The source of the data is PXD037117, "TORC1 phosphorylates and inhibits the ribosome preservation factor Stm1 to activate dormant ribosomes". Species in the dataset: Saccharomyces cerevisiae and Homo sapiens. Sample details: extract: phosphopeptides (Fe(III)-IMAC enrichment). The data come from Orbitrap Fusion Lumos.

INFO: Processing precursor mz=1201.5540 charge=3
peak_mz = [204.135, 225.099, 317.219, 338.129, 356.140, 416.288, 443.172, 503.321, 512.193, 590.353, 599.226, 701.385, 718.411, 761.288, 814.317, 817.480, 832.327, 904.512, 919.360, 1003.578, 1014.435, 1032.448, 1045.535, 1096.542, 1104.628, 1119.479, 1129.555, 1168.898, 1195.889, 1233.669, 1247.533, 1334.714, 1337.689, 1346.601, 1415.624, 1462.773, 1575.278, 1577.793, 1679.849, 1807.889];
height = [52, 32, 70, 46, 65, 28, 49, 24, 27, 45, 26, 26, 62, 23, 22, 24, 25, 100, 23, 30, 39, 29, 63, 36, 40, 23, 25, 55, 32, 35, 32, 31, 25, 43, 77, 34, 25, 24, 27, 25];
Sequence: MSHSSSGSASLSQVS(+79.97)PGKETDQTETVSVQSSVLGK
Estimated confidence: firm, 99%
Mods: phosphorylation on S15
Elemental formula: C143H241N42O62PS
Monoisotopic mass: 3601.6455 Da
Matched intensity: 93%
Cleavages seen: 25 of 34
Assignments: y2 at 204.135, internal SH at 225.099, y3 at 317.219, b3-18 at 338.129, b3 at 356.140, y4 at 416.288, b4 at 443.172, y5 at 503.321, b5-18 at 512.193, y6 at 590.353, b6-18 at 599.226, y7-17 at 701.385, y7 at 718.411, b8 at 761.288, b9-18 at 814.317, y8 at 817.480, b9 at 832.327, y9 at 904.512, b10 at 919.360, y10 at 1003.578, b11-18 at 1014.435, b11 at 1032.448, y20(2+) at 1045.535, y11 at 1104.628, b12 at 1119.479, parent-98(3+) at 1168.898, parent-17(3+) at 1195.889, y12 at 1233.669, b13 at 1247.533, y13 at 1334.714, b14 at 1346.601, b15-98 at 1415.624, y14 at 1462.773, y32-98(2+) at 1575.278, y15 at 1577.793, y17 at 1807.889